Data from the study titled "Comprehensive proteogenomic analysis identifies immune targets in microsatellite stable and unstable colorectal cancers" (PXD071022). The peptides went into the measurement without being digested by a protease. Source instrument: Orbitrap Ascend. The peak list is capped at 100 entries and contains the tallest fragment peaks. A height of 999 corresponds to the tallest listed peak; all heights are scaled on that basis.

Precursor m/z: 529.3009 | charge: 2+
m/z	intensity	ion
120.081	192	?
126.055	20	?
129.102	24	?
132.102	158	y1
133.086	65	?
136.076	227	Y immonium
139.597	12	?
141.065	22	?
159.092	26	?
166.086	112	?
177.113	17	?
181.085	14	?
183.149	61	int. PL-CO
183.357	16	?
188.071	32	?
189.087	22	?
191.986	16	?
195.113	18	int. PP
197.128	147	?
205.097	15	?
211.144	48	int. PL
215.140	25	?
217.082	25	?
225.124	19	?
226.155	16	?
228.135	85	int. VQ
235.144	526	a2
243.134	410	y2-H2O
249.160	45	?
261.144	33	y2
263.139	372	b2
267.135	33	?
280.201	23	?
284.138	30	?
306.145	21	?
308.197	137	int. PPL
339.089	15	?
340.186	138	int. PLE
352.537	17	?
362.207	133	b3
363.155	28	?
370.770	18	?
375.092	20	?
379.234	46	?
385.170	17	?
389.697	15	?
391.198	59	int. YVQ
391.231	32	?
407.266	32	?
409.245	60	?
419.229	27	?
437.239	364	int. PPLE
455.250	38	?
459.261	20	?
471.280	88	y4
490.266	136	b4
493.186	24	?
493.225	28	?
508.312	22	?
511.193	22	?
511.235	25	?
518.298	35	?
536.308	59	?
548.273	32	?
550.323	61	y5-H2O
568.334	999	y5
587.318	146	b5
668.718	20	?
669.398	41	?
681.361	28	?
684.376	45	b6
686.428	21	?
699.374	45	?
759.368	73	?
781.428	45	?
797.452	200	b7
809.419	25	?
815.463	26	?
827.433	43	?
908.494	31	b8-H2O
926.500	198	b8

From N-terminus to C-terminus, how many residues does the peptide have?
9 amino acid residues.

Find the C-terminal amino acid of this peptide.
Residue: leucine or isoleucine (L/I).

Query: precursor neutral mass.
1056.587 Da. Working: subtract the proton mass 1.00728 from the m/z, then multiply by 2.

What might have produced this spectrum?
VYVQPPLEL (very high, 99%)

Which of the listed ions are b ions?
b2, b3, b4, b5, b6, b7 and b8.